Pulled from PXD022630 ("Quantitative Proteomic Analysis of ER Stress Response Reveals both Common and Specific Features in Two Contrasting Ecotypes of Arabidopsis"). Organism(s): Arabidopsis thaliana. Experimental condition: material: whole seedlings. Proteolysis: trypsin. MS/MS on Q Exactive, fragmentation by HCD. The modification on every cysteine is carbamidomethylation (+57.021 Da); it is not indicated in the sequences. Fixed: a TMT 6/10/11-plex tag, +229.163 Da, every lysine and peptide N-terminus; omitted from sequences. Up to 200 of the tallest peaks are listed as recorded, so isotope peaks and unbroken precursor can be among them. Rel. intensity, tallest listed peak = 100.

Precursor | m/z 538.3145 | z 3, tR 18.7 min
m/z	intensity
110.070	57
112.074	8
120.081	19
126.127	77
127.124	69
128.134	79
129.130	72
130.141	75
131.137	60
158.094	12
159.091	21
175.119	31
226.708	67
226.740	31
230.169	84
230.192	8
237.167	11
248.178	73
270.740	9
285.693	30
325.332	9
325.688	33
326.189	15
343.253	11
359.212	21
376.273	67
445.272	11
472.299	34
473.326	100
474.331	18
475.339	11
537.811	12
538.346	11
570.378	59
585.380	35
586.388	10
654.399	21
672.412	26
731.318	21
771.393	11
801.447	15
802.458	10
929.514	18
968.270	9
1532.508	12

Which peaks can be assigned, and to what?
[(126.13, "reporter ion"), (127.12, "reporter ion"), (128.13, "reporter ion"), (129.13, "reporter ion"), (130.14, "reporter ion"), (131.14, "reporter ion"), (230.17, "tag ion"), (237.17, "y2++"), (285.69, "y3++"), (359.21, "b1+"), (376.27, "y1+"), (472.30, "b2+"), (473.33, "y2+"), (474.33, "y2+ 13C"), (475.34, "y2+ 13C2"), (570.38, "y3+"), (585.38, "b3+"), (586.39, "b3+ 13C"), (654.40, "b4-H2O+"), (672.41, "b4+"), (801.45, "b5+"), (802.46, "b5+ 13C"), (929.51, "b6+")]

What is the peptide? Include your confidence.
ELLSEQNPPK (prob. 0.99)

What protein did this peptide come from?
1-aminocyclopropane-1-carboxylate oxidase homolog 8 (At3g61400, Q9M2C4), residues 333 to 342; number of other genes with the same peptide: 3.

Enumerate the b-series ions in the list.
b1, b2, b3, b4, b5 and b6.

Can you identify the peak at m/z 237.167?
That's y2++ at m/z 237.167, in other words the last 2 residues (PK), charge 2+.

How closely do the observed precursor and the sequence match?
The deviation from the calculated m/z of 538.3152 is -1.3 ppm.